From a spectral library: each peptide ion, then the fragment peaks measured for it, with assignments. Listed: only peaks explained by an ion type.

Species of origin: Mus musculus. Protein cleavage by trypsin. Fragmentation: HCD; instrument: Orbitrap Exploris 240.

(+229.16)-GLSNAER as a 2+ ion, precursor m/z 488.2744
112.087(12) "imm(R-NH3)"
157.108(3) "y1-H2O"
158.092(21) "y1-NH3"
173.092(3) "internal AE-CO"
175.119(100) "y1"
186.087(2) "internal NA"
201.087(3) "internal AE"
230.170(25) "intact tag"
259.196(3) "a1"
287.135(7) "y2-NH3"
287.192(11) "b1"
304.161(4) "y2"
358.171(3) "y3-NH3"
372.280(9) "a2"
375.199(4) "y3"
400.275(24) "b2"
459.314(2) "a3"
469.297(6) "b3-H2O"
472.215(5) "y4-NH3"
479.269(6) "precursor-H2O++"
573.354(8) "a4"
576.274(10) "y5"
583.338(4) "b4-H2O"
601.350(68) "b4"
644.392(22) "a5"
654.376(2) "b5-H2O"
672.387(49) "b5"
689.358(5) "y6"
773.434(14) "a6"
784.404(3) "b6-NH3"
801.436(26) "b6"
Confidence: fairly high, 95%

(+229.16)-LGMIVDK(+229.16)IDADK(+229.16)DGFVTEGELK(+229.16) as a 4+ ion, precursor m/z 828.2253
120.081(17) "imm(F)"
230.170(100) "intact tag"
343.254(14) "b1"
376.276(33) "y1"
489.360(23) "y2"
531.316(16) "b3"
608.379(12) "b7++"
675.424(34) "y4"
701.409(36) "b13+++"
722.435(37) "b9++"
769.439(17) "b15+++"
804.466(17) "y5"
815.467(20) "b11++"
818.134(24) "y16+++"
818.465(47) "y16+++ iso1"
823.973(15) "precursor-NH3++++"
824.223(12) "precursor-NH3++++ iso1"
840.982(24) "y11++"
858.495(40) "b6"
905.514(36) "y6"
934.014(23) "y13++"
1004.587(12) "y7"
1208.671(30) "y9"
Confidence: high, 99%

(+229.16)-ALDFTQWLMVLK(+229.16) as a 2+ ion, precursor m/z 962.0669
120.081(44) "imm(F)"
159.091(11) "imm(W)"
230.170(100) "intact tag"
273.212(11) "a1"
301.207(25) "b1"
376.275(34) "y1"
386.295(5) "a2"
414.291(13) "b2"
489.359(31) "y2"
529.318(61) "b3"
530.279(3) "internal WLMV"
588.427(17) "y3"
648.391(4) "a4"
676.386(16) "b4"
719.468(21) "y4"
749.438(5) "a5"
759.424(4) "b5-H2O"
777.433(15) "b5"
832.552(15) "y5"
877.497(6) "a6"
887.482(6) "b6-H2O"
905.493(37) "b6"
953.556(4) "precursor-NH3++"
1018.632(13) "y6"
1063.576(10) "a7"
1091.571(21) "b7"
1146.693(4) "y7"
1176.662(3) "a8"
1204.656(22) "b8"
1247.736(4) "y8"
1335.694(10) "b9"
1394.808(6) "y9"
1434.762(7) "b10"
1435.768(8) "b10 iso1"
Confidence: high, 99%